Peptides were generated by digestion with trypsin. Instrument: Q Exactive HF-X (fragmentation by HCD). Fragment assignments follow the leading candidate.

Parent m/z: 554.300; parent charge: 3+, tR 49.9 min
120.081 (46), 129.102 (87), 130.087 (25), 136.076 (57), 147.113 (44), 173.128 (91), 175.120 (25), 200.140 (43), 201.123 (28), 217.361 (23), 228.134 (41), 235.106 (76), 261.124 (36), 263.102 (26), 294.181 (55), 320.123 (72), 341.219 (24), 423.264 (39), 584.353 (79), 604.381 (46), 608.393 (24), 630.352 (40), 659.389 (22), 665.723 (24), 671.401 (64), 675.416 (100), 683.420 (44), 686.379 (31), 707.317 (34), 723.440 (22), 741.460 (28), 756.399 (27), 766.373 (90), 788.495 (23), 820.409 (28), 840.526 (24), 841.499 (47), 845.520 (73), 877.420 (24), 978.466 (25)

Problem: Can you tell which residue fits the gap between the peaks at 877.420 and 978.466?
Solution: The match is threonine (T): gap 101.046, residue mass 101.048.

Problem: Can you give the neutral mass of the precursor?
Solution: 1659.878 Da; that is (m/z − 1.00728) times 3.

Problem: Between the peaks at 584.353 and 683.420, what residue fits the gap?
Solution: Peak-to-peak difference 99.067; matches valine (V), residue mass 99.068.

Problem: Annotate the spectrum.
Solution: 147.113 y1 | 707.317 y5 | 820.409 y6 | 877.420 y7 | 978.466 y8 | 228.134 b2 | 584.353 b5 | 683.420 b6 | 841.499 b8 | 129.102 y1-H2O | 130.087 y1-NH3 | 756.399 y6-CH4SO | 200.140 a2 | 120.081 imm F

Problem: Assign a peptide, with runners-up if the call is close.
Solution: NIRTVVTGIEM(ox)FHK
P(correct): 0.98